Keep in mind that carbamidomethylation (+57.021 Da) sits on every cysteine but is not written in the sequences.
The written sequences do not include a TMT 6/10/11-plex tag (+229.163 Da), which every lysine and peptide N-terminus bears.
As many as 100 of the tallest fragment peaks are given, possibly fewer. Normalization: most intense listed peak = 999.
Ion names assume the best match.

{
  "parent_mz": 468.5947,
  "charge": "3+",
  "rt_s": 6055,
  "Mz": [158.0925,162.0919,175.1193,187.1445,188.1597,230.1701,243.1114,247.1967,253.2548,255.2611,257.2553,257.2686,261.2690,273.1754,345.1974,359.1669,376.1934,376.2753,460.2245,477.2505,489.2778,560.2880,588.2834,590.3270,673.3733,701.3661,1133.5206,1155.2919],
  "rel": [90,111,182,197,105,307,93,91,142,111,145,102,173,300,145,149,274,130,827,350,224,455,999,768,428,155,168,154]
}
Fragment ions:
| m/z | ion |
|---|---|
| 158.09 | y1-NH3 |
| 175.12 | y1 |
| 230.17 | whole tag |
| 345.20 | b1 |
| 359.17 | y3-NH3 |
| 376.19 | y3 |
| 460.22 | b2 |
| 489.28 | y4 |
| 560.29 | a3 |
| 588.28 | b3 |
| 590.33 | y5 |
| 673.37 | a4 |
| 701.37 | b4 |
Sequences that fit:
#1 DDQLITISNR: almost certain
Mods: only the fixed ones; Monoisotopic mass: 1402.7619 Da; Precursor mass error: +0.3 ppm; Explained intensity: 68%; Bond coverage: 8 of 9; Protein: Obscurin-RhoGEF (MGAL_10B050380, A0A8B6D3Z8); Species: Mytilus galloprovincialis; Measured neutral mass: 1402.762 Da

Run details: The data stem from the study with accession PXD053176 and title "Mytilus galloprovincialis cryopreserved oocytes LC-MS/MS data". Taxon: Mytilus galloprovincialis. The digest was prepared with trypsin. Instrument = LTQ Orbitrap Elite.